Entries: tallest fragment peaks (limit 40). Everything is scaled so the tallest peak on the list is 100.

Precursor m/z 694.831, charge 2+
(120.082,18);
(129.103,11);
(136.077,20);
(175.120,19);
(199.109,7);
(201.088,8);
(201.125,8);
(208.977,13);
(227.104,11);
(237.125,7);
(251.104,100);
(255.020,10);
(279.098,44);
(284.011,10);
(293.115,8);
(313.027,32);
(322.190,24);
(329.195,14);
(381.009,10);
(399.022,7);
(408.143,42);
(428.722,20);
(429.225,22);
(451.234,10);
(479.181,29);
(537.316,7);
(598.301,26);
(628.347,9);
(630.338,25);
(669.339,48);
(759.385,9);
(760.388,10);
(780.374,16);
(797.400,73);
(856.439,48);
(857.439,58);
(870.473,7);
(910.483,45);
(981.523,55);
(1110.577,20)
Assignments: 120.082 [immonium F]; 136.077 [immonium Y]; 175.120 [y1]; 201.088 [int(EA)]; 251.104 [a2]; 279.098 [b2]; 293.115 [int(YE)]; 322.190 [y2]; 408.143 [b3]; 451.234 [y3]; 479.181 [b4]; 598.301 [y4]; 669.339 [y5]; 780.374 [y6-NH3]; 797.400 [y6]; 910.483 [y7]; 981.523 [y8]
Rank 1: DYEALQAFEFR
Match confidence: very strong
Modified residues: none
Explained intensity: 61%
Backbone bonds with an ion: 9 of 10
Observed mass: 1387.647 Da
Order taken from the database: D1-Y2

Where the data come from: The origin of the sample is Homo sapiens. Fragmented using HCD.